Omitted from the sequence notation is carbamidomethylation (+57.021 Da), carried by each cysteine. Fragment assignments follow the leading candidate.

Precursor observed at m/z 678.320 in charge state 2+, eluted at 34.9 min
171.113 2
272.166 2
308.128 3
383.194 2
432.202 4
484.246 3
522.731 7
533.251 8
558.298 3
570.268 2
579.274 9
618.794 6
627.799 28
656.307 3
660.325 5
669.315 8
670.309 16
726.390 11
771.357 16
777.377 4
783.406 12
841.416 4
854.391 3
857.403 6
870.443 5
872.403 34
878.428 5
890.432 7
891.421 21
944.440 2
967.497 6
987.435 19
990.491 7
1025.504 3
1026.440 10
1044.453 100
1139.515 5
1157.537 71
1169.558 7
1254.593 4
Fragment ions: 432.202: y3 +CPR | 533.251: y4 +T | 670.309: y5 +H | 771.357: y6 +T | 872.403: y7 +T | 987.435: y8 +D | 1044.453: y9 +G | 522.731: y9^2 | 1157.537: y10 +L | 579.274: y10^2 | 1254.593: y11 +P | 627.799: y11^2 | 854.391: y7-H2O | 1026.440: y9-H2O | 570.268: y10-H2O^2 | 618.794: y11-H2O^2 | 171.113: a2 | 669.315: precursor-H2O^2 | 383.194: int PLGD
Best hit: TPLGDTTHTCPR
Confidence: 99%
Could also be: -
Elemental formula: C55H90N18O20S
Backbone bonds with an ion: 9 of 11
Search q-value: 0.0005
Protein: Immunoglobulin heavy constant gamma 3 (IGHG3, P01860)
Protein positions: 102-113
Taxon: Homo sapiens

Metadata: The sample was taken from Homo sapiens. Sample conditions: material: synovial tissue biopsy; clinical group: rheumatoid arthritis, lymphoid pathotype; treatment: none (treatment-naive); extract: total proteome. Proteins were subjected to digestion with trypsin. Data acquired on Q Exactive.